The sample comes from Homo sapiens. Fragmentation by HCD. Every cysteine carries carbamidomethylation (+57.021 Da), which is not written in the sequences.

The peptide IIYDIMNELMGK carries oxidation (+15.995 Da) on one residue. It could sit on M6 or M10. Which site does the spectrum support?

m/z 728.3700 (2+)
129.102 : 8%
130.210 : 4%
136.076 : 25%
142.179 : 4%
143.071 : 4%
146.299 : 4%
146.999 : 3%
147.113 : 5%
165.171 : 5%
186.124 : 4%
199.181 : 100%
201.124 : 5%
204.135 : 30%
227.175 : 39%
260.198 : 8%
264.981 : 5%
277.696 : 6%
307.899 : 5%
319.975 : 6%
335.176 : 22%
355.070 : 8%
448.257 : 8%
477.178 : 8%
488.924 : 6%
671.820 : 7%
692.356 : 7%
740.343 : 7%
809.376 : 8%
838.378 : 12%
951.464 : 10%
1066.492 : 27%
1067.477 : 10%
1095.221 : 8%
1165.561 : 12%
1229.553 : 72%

The modification resides on M6; written in full, IIYDIM[Oxidation]NELMGK. Modification at M6 explains y3 at 335.176 and y4 at 448.257; modification at M10 does not.

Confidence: highly likely
Peak assignments:
* 147.11 = y1
* 204.14 = y2
* 335.18 = y3
* 448.26 = y4
* 838.38 = y7
* 951.46 = y8
* 1066.49 = y9
* 1229.55 = y10
* 671.82 = y11(2+)
* 227.18 = b2
* 129.10 = y1-H2O
* 186.12 = y2-H2O
* 1165.56 = y10-CH4SO
* 199.18 = a2
* 136.08 = imm(Y)